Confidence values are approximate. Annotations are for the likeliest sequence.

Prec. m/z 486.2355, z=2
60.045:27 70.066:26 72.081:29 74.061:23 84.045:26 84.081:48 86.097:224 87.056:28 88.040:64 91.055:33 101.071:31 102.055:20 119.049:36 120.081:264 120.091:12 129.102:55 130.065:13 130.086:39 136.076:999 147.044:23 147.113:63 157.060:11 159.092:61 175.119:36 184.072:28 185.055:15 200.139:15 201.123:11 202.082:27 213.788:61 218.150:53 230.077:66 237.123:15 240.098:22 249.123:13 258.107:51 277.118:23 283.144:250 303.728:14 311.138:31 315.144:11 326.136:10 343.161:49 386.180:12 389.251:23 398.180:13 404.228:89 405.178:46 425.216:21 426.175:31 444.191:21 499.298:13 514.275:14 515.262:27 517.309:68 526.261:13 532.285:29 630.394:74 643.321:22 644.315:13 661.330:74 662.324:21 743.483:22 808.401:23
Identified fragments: 147.11 (y1); 218.15 (y2); 404.23 (y3); 532.29 (y4); 661.33 (y5); 808.40 (y6); 311.14 (b2); 129.10 (y1-H2O); 130.09 (y1-NH3); 200.14 (y2-H2O); 201.12 (y2-NH3); 514.28 (y4-H2O); 515.26 (y4-NH3); 643.32 (y5-H2O); 283.14 (a2); 240.10 (internal EQ-H2O); 249.12 (internal FE-CO); 258.11 (internal EQ); 277.12 (internal FE); 315.14 (internal QW); 386.18 (internal QWA); 405.18 (internal FEQ); 84.05 (immonium E-H2O); 84.08 (immonium K-NH3); 101.07 (immonium Q); 102.06 (immonium E); 120.08 (immonium F); 136.08 (immonium Y); 159.09 (immonium W)
Best candidate: YFEQWAK
Estimated probability: 0.99
Formula: C48H62N10O12 | Theoretical neutral mass: 970.4549 Da | Error: +1.6 ppm | Matched intensity: 67% | Backbone bonds with an ion: 6 of 6 | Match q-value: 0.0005 | Neutral mass: 970.456 Da
Another precursor seems to contribute: NDLIQTIR (2+, m/z 486.78): 175.12 (y1); 230.08 (b2); 343.16 (b3); 389.25 (y3); 517.31 (y4); 630.39 (y5)

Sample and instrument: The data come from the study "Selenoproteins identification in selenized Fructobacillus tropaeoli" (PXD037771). The specimen is from Fructobacillus tropaeoli. Sample details: strain: CRL 2034; material: cell-free extract; medium: MRSf; time: 24 h growth; extract: size-exclusion chromatography selenium peak fraction, trypsin digest. Digestion: trypsin. Instrument used: Q Exactive HF. Fragmentation used: HCD.